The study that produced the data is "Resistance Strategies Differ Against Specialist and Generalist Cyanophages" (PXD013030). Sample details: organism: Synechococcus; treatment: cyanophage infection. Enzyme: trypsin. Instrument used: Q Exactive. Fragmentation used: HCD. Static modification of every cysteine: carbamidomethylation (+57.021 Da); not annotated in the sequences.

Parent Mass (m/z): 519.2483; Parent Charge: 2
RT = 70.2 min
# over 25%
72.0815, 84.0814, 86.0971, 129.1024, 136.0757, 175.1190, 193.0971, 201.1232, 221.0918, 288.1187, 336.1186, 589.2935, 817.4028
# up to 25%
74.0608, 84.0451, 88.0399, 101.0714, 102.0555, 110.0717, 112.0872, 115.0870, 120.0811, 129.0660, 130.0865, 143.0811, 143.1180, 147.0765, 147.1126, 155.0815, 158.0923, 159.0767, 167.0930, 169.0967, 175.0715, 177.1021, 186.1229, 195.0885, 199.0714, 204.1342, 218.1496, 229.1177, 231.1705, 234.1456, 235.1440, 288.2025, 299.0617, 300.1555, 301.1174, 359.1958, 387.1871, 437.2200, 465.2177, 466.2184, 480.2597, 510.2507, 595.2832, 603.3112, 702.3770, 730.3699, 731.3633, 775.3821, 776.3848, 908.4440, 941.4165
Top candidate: GYDIGENAAK - 99%
Modifications: none
Formula: C44H68N12O17
Monoisotopic mass: 1036.4825 Da
Precursor mass error: -0.5 ppm
Matched intensity: 51%
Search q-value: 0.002
Stretches of unproven order: G1-Y2, G5-A8
Fragment annotation: {"y1": 147.11, "y2": 218.15, "y6": 589.29, "y7": 702.38, "y8": 817.40, "b2": 221.09, "b3": 336.12, "y1-H2O": 129.10, "y1-NH3": 130.09, "y2-NH3": 201.12, "a2": 193.10, "internal IGE": 300.16, "imm E-H2O": 84.05, "imm K-NH3": 84.08, "imm L/I": 86.10, "imm D": 88.04, "imm E": 102.06, "imm Y": 136.08}